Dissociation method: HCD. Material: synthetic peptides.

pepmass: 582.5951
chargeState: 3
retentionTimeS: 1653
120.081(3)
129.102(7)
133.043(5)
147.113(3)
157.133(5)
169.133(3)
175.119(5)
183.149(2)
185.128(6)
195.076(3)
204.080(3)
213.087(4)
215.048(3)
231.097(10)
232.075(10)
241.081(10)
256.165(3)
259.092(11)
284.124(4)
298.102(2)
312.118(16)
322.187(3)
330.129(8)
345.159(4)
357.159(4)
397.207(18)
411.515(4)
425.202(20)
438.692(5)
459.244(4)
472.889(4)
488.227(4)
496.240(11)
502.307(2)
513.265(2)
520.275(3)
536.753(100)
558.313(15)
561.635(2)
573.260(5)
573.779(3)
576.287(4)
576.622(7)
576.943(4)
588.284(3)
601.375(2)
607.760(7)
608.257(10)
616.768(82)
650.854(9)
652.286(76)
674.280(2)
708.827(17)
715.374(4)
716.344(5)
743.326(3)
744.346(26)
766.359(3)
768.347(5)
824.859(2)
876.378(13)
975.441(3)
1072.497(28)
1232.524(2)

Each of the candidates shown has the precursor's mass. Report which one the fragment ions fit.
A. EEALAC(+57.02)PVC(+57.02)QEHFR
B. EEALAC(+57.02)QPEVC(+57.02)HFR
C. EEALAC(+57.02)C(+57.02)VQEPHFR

Candidate A: EEALAC(+57.02)PVC(+57.02)QEHFR.

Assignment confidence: 0.99
Peak labels:
immonium F: 120.081
immonium C(cam): 133.043
AL-CO internal: 157.133
y1: 175.119
AL internal: 185.128
AC(+57.02)-CO internal: 204.080
a2: 231.097
AC(+57.02) internal: 232.075
b2-H2O: 241.081
ALA internal: 256.165
b2: 259.092
b3-H2O: 312.118
y2: 322.187
b3: 330.129
LAC(+57.02) internal: 345.159
C(+57.02)PV internal: 357.159
b4-H2O: 425.202
y6^2: 438.692
y3: 459.244
y11^3: 472.889
y7^2: 488.227
b5-H2O: 496.240
y8^2: 536.753
y4: 588.284
y9-H2O^2: 607.760
y9-NH3^2: 608.257
y9^2: 616.768
y10^2: 652.286
b6: 674.280
y11^2: 708.827
y5: 716.344
y12^2: 744.346
y6: 876.378
y7: 975.441
y8: 1072.497
y9: 1232.524